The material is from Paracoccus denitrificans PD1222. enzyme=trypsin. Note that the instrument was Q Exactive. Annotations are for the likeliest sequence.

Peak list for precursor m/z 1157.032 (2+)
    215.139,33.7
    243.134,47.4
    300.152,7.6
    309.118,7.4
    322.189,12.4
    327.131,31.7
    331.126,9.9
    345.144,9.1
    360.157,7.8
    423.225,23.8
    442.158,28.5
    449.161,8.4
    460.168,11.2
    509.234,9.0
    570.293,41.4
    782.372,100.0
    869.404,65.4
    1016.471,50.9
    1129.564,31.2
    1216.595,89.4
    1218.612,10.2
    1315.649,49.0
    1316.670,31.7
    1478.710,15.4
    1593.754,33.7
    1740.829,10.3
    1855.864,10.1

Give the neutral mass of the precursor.
2312.049 Da, obtained as 2 × (m/z − 1.00728).

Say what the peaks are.
y3 +FEK at 423.23, y4 +F at 570.29, y6 +PD at 782.37, y7 +S at 869.40, y8 +F at 1016.47, y9 +L at 1129.56, y10 +S at 1216.60, y11 +V at 1315.65, y12 +Y at 1478.71, y13 +D at 1593.75, y14 +F at 1740.83, y15 +D at 1855.86, b2 +IE at 243.13, b3 +G at 300.15, a2 at 215.14, int GSAD at 331.13, int EGSA at 345.14, int PDF at 360.16

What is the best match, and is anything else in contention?
IEGSADFDYVSLFSPDFFEK
Estimated probability: 0.99

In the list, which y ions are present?
y3, y4, y6, y7, y8, y9, y10, y11, y12, y13, y14 and y15.

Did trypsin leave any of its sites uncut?
None present.

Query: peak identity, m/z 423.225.
The peak at m/z 423.225 belongs to y3, i.e. the last 3 residues (FEK), charge 1+.

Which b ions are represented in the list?
b2 and b3.